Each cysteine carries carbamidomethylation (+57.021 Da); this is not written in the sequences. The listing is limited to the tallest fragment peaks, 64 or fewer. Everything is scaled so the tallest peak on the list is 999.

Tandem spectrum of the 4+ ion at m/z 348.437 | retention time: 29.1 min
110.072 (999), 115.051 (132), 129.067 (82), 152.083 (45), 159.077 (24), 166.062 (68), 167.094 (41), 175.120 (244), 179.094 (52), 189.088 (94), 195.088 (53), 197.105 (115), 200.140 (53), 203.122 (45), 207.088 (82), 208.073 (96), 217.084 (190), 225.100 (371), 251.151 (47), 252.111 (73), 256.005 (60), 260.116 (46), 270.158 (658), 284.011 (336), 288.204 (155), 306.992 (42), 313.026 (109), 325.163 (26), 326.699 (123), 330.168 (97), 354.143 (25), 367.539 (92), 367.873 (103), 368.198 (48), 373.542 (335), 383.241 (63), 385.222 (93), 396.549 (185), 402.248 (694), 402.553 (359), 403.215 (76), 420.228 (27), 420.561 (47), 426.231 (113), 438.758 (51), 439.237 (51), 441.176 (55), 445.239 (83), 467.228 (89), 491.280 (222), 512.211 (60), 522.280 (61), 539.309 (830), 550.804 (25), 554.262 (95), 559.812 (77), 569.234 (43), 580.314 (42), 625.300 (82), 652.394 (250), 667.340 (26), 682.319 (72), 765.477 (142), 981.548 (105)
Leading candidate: GGASHSELIHNLR (confidence 0.99)
Molecular formula: C58H95N21O19
Theoretical neutral mass: 1389.7113 Da
Explained intensity: 77%
Backbone bonds with an ion: 11 of 12
Species: Homo sapiens
Neutral mass: 1389.719 Da
What each peak is:
* 110.07 = Imm-H
* 115.05 = b2+
* 129.07 = internal-GA
* 159.08 = internal-AS
* 175.12 = y1+
* 189.09 = internal-SE-CO
* 197.11 = internal-SH-CO
* 207.09 = internal-SH-H2O
* 217.08 = internal-SE
* 225.10 = internal-SH
* 251.15 = internal-IH
* 252.11 = internal-HN
* 270.16 = y4++
* 288.20 = y2+
* 326.70 = y5++
* 330.17 = internal-SEL
* 354.14 = internal-HSE
* 373.54 = y9+++
* 383.24 = y6++
* 385.22 = y3-NH3+
* 402.25 = y3+
* 402.55 = y10+++
* 426.23 = y11+++
* 438.76 = y7-H2O++
* 441.18 = internal-SHSE
* 445.24 = y12+++
* 467.23 = internal-HSEL
* 491.28 = y8++
* 522.28 = y4-NH3+
* 539.31 = y4+
* 550.80 = y9-H2O++
* 559.81 = y9++
* 652.39 = y5+
* 765.48 = y6+
* 981.55 = y8+

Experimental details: Material from Homo sapiens was analysed. Ions fragmented via HCD.